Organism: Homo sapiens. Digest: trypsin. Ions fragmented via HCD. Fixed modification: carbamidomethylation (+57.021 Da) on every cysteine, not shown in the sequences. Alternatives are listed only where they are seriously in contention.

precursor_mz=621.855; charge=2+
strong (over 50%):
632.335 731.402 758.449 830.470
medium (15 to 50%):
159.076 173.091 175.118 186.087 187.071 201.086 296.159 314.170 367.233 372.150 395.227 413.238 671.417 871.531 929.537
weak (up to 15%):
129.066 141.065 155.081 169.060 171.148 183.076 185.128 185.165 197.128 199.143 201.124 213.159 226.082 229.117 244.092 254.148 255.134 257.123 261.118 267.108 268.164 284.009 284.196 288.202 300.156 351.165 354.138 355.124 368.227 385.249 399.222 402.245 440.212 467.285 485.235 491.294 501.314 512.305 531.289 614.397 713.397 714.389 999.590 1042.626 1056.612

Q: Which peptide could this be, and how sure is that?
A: EALVVVTENLR
Confidence in the match: very strong
Other possibilities: none found

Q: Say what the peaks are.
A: 171.148 = int. VV-CO, 173.091 = a2, 175.118 = y1, 183.076 = b2-H2O, 185.128 = int. AL, 185.165 = int. LV-CO, 199.143 = int. VV, 201.086 = b2, 201.124 = int. VT, 213.159 = int. LV, 226.082 = int. EN-H2O, 244.092 = int. EN, 284.196 = int. ALV, 288.202 = y2, 296.159 = b3-H2O, 314.170 = b3, 395.227 = b4-H2O, 402.245 = y3, 413.238 = b4, 512.305 = b5, 531.289 = y4, 632.335 = y5, 713.397 = y6-H2O, 731.402 = y6, 830.470 = y7, 929.537 = y8, 1042.626 = y9

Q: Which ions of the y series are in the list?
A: y1, y2, y3, y4, y5, y6, y7, y8 and y9.

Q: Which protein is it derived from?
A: Intraflagellar transport protein 140 homolog (IFT140, Q96RY7), residues 243 to 253.